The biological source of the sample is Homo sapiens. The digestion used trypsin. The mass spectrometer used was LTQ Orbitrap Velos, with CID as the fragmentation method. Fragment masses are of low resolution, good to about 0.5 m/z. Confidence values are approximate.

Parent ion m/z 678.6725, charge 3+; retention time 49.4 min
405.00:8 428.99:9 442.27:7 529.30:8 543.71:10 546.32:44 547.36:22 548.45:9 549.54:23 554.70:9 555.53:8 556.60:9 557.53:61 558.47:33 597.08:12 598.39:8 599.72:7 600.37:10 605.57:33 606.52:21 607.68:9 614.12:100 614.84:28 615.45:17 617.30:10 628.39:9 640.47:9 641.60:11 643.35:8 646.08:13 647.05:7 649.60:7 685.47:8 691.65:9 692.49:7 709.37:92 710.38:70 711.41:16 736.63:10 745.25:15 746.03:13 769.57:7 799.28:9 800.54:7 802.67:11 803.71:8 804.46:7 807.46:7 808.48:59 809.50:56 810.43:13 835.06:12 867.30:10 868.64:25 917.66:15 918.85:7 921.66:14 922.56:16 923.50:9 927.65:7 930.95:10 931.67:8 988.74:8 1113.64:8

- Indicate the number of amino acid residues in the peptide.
  A total of 16 residues.

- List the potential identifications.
  DALEKNQQWLVYDQQR
Match probability: 99%

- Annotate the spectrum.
  614.12 b10^2; 709.37 y5; 557.53 b9^2; 808.48 y6; 546.32 y4; 745.25 b12^2; 921.66 y7 or b15-H2O^2; 802.67 b13^2; 1113.64 b9; 405.00 y6^2; 927.65 b8

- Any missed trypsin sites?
  1 found, after K5.

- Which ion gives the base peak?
  The ion at m/z 614.12 is b10^2, corresponding to the first 10 residues (DALEKNQQWL), charge 2+.

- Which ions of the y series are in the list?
  y4, y5 and y6.

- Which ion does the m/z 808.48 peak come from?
  The ion y6 gives the peak at m/z 808.48; it corresponds to the last 6 residues (VYDQQR), charge 1+.